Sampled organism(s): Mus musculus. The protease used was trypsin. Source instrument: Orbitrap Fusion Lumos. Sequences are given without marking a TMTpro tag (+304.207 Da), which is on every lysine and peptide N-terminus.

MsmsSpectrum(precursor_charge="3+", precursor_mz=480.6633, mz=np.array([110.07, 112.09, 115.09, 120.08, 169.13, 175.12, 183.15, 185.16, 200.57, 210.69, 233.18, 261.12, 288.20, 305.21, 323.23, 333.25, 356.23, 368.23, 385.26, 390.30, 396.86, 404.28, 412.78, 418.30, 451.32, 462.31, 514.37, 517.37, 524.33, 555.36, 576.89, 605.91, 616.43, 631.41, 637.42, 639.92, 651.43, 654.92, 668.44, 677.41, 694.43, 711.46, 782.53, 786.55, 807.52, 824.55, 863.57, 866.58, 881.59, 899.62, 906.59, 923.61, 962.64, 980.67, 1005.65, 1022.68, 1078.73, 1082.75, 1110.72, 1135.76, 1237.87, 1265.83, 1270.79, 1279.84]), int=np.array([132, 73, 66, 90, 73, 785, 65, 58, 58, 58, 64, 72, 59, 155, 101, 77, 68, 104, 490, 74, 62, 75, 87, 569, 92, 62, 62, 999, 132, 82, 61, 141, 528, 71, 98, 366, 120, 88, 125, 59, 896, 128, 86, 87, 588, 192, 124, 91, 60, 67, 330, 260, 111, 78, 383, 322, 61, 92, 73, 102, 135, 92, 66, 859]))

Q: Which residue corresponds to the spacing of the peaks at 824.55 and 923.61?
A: Measured gap 99.06 versus residue mass 99.07: a match to valine (V).

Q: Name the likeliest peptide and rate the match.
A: LVVLGIRPIR - very high, 99%

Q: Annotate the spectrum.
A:
m/z 175.12: y1+
m/z 288.20: y2+
m/z 385.26: y3+
m/z 711.46: y6+
m/z 356.23: y6++
m/z 824.55: y7+
m/z 412.78: y7++
m/z 923.61: y8+
m/z 462.31: y8++
m/z 1022.68: y9+
m/z 418.30: b1+
m/z 517.37: b2+
m/z 616.43: b3+
m/z 786.55: b5+
m/z 899.62: b6+
m/z 576.89: b8++
m/z 368.23: y3-NH3+
m/z 524.33: y4-NH3+
m/z 637.42: y5-NH3+
m/z 694.43: y6-NH3+
m/z 807.52: y7-NH3+
m/z 906.59: y8-NH3+
m/z 1005.65: y9-NH3+
m/z 1135.76: b8-NH3+
m/z 390.30: a1+
m/z 112.09: imm R-NH3
m/z 305.21: whole tag